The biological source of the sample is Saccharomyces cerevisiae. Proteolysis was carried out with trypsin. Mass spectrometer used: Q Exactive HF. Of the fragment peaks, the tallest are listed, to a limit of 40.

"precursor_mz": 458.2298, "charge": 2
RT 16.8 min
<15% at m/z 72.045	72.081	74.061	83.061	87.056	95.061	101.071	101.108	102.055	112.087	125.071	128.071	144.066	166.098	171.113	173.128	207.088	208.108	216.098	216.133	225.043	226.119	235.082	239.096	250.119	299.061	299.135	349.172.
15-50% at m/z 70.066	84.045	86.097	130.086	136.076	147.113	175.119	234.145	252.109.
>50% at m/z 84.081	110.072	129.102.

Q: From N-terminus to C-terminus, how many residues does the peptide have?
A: Peptide length = 8 residues.

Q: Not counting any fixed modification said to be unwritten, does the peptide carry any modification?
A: Negative.

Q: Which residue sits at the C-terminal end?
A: Lysine (K).

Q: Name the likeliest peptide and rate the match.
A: HNTTIDSK
P(correct): 0.98

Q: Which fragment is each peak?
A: y1 147.113 | y2 234.145 | y3 349.172 | b2 252.109 | y1-H2O 129.102 | y1-NH3 130.086 | y2-H2O 216.133 | b2-NH3 235.082 | int(NT) 216.098 | imm(T) 74.061 | imm(K-NH3) 84.081 | imm(L/I) 86.097 | imm(N) 87.056 | imm(K) 101.108 | imm(H) 110.072